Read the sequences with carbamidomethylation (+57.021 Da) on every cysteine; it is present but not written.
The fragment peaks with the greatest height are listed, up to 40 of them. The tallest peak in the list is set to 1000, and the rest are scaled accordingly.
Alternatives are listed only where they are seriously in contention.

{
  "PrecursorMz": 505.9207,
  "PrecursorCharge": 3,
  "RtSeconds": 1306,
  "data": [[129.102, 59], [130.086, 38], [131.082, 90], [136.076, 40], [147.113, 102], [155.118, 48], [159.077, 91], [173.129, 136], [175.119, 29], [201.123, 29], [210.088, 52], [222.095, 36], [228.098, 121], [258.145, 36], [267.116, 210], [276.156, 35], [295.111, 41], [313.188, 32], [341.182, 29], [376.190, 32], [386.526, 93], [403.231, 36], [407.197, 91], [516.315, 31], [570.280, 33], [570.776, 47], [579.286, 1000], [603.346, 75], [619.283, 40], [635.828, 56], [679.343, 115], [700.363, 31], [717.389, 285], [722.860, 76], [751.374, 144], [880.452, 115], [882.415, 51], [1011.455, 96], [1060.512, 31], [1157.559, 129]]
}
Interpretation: ASSIPADRVPDMEK
Probability correct: 99%
Chemical formula: C63H106N18O23S | Mass error: +0.2 ppm | Matched intensity: 64% | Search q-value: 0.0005 | Order taken from the database: A6-D11
Assignments:
| m/z | ion |
|---|---|
| 147.113 | y1 +K |
| 276.156 | y2 +E |
| 407.197 | y3 +M |
| 1060.512 | y9 |
| 1157.559 | y10 +P |
| 579.286 | y10++ |
| 635.828 | y11++ +I |
| 679.343 | y12++ +S |
| 722.860 | y13++ +S |
| 159.077 | b2 +AS |
| 129.102 | y1-H2O |
| 130.086 | y1-NH3 |
| 258.145 | y2-H2O |
| 570.280 | y10-H2O++ |
| 570.776 | y10-NH3++ |
| 228.098 | b3-H2O |
| 341.182 | b4-H2O |
| 880.452 | b9-NH3 |
| 131.082 | a2 |
| 173.129 | internal SI-CO |
| 201.123 | internal SI |

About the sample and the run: Species of origin: Arabidopsis thaliana. Digested with trypsin. The measurements used Orbitrap Fusion Lumos as the mass spectrometer and HCD for fragmentation.